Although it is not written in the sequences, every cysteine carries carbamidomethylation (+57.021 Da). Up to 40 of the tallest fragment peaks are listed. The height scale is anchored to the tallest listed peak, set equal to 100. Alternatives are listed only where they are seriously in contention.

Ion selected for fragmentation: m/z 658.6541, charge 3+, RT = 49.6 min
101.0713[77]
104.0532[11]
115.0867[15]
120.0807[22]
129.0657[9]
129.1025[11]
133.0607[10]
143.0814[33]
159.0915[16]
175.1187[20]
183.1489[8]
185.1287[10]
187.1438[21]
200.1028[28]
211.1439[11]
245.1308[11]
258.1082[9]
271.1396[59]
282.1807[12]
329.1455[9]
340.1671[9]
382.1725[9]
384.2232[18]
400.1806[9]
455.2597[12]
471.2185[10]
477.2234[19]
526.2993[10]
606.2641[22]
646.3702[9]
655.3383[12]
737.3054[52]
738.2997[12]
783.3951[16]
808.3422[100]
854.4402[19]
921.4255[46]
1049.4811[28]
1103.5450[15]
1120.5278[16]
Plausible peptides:
1. AAQIAAEQAAQIAMENGMR (99%)
Theoretical neutral mass: 1972.9459 Da
Mass error: -2.7 ppm
Bonds covered: 15 of 18
Observed mass: 1972.940 Da
Termini: one end was not made by the enzyme
Order not fixed by the main ion series: N16-M18
Annotated peaks: immonium Q = 101.0713, immonium M = 104.0532, a2+ = 115.0867, b2+ = 143.0814, y1+ = 175.1187, IA internal = 185.1287, AQ internal = 200.1028, EQ internal = 258.1082, b3+ = 271.1396, AEQ internal = 329.1455, b4+ = 384.2232, AAEQ internal = 400.1806, b5+ = 455.2597, y4+ = 477.2234, b6+ = 526.2993, y5+ = 606.2641, b7+ = 655.3383, y6+ = 737.3054, b8+ = 783.3951, y7+ = 808.3422, b9+ = 854.4402, y8+ = 921.4255, y9+ = 1049.4811, y10+ = 1120.5278

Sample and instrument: Protein cleavage by trypsin. Recorded with HCD fragmentation (instrument: Q Exactive HF).